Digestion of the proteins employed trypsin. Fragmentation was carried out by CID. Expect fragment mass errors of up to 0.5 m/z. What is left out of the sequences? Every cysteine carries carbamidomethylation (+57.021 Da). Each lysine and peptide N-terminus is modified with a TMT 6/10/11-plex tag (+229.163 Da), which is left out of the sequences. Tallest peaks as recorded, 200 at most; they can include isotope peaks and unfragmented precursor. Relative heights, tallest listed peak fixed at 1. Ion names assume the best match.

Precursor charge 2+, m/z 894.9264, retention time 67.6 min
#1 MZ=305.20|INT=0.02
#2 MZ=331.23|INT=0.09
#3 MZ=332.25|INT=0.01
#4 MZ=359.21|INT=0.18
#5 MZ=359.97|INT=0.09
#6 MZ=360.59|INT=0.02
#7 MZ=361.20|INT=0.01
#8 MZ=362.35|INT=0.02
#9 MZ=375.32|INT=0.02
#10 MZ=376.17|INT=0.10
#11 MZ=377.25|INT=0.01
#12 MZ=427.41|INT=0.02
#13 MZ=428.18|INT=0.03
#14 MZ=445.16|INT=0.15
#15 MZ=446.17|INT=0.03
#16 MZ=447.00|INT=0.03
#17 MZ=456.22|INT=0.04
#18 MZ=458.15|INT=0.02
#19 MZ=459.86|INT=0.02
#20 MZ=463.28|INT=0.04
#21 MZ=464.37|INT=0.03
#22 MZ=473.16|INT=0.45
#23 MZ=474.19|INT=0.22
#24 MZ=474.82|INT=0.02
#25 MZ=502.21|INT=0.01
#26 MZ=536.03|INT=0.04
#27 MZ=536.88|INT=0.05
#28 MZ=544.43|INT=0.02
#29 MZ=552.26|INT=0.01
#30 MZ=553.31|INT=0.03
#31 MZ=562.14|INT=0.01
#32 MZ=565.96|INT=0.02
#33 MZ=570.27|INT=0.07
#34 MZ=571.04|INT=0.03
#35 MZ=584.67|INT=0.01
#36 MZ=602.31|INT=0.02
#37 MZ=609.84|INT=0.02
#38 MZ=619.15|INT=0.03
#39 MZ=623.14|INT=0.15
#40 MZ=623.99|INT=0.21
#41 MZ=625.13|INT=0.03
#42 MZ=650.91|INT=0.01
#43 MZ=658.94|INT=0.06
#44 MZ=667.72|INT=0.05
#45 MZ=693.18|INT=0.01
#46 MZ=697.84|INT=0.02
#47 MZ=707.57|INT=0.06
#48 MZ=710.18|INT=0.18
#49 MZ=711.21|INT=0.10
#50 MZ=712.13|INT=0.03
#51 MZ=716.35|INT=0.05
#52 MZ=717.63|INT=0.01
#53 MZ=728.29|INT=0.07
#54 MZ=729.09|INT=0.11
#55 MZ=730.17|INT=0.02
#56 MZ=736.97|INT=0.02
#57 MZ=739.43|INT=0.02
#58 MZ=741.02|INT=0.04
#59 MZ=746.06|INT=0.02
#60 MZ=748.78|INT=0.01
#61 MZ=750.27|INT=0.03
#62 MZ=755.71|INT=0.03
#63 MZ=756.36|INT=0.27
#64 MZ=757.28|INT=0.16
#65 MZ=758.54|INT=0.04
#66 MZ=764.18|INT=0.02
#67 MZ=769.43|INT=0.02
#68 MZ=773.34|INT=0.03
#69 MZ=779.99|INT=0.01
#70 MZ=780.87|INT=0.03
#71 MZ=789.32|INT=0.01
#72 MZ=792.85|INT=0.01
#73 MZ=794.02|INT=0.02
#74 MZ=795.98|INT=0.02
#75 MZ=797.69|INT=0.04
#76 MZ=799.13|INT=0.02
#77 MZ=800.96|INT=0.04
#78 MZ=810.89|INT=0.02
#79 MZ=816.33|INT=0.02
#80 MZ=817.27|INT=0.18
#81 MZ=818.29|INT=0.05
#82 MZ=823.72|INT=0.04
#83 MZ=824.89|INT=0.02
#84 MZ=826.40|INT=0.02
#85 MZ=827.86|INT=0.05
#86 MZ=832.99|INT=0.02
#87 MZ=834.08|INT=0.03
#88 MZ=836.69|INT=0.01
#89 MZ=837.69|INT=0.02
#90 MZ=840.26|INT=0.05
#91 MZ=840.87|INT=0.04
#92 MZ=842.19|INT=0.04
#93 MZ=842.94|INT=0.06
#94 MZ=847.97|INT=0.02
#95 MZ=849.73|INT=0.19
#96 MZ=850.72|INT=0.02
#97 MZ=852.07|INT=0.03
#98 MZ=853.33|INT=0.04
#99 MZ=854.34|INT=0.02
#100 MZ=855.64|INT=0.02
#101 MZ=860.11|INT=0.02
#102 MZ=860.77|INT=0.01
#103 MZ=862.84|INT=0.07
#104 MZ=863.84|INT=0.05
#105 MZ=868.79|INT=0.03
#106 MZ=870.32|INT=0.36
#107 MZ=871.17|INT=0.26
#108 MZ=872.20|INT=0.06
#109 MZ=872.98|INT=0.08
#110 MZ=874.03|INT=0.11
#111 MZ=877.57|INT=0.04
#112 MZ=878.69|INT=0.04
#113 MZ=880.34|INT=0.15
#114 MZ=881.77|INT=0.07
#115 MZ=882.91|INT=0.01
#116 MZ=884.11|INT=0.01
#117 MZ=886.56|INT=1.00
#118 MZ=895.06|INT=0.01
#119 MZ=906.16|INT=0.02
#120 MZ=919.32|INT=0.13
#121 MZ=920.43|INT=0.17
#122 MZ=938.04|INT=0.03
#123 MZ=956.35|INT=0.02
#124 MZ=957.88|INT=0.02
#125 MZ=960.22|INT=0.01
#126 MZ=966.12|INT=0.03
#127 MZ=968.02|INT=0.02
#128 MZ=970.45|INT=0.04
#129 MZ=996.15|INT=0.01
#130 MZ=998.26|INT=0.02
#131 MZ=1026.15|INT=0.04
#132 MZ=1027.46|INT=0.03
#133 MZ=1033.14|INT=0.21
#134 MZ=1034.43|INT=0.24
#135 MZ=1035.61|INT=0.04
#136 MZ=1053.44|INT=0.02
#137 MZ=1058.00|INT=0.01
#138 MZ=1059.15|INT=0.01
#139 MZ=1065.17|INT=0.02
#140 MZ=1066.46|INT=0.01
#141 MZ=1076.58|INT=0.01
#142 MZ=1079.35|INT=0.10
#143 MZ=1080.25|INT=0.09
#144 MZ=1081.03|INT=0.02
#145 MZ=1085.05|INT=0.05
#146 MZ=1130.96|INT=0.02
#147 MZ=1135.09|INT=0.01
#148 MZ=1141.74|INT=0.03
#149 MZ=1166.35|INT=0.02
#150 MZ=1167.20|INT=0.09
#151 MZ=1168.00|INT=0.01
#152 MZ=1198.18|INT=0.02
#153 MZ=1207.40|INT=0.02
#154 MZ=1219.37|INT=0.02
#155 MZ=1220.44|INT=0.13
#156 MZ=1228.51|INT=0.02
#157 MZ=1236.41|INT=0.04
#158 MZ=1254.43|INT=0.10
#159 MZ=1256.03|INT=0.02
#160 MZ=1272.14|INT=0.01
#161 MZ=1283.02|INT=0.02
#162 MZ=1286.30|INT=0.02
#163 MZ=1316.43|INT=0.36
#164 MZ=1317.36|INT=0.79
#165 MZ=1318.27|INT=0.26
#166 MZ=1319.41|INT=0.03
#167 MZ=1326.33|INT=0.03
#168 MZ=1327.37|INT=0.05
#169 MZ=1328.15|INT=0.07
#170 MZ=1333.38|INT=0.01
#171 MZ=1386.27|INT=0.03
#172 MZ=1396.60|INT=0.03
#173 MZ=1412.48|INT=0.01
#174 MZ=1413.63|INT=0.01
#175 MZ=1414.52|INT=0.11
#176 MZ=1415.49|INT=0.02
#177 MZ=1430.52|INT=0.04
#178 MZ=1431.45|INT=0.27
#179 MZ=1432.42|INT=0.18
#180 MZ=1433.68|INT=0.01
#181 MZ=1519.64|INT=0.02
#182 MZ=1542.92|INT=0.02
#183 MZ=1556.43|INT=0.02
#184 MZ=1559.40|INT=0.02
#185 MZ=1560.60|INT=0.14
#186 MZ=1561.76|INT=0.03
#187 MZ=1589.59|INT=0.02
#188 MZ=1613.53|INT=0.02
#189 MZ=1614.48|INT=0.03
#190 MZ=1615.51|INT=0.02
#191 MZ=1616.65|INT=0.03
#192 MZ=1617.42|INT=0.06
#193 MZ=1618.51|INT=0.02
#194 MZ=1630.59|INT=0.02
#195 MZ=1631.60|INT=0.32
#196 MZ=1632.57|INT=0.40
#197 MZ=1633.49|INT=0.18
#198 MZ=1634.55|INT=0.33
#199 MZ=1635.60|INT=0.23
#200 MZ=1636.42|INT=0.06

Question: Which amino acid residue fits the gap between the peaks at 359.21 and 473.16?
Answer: The two peaks differ by 113.95; this matches asparagine (N), residue mass 114.04.

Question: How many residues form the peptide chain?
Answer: It has 10 residues.

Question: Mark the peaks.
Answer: 331.23: a1; 359.21: b1; 376.17: y1; 377.25: y1 isotope; 445.16: a2; 456.22: b2-NH3; 473.16: b2; 553.31: b3-NH3; 570.27: b3; 623.14: y3; 710.18: y4; 711.21: y4 isotope; 728.29: a4; 756.36: b4; 757.28: b4 isotope; 853.33: y5-NH3; 854.34: y5-NH3 isotope; 870.32: y5; 919.32: b5; 1033.14: y6; 1079.35: b6; 1166.35: b7; 1219.37: y7; 1236.41: b8-NH3; 1316.43: y8; 1430.52: y9

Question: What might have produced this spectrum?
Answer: ENPWYCSSCK (near certain, 99%)

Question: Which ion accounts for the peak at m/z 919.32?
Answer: The annotation at m/z 919.32 is b5, which stands for the first 5 residues (ENPWY), charge 1+.

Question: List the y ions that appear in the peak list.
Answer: y1, y3, y4, y5, y6, y7, y8 and y9.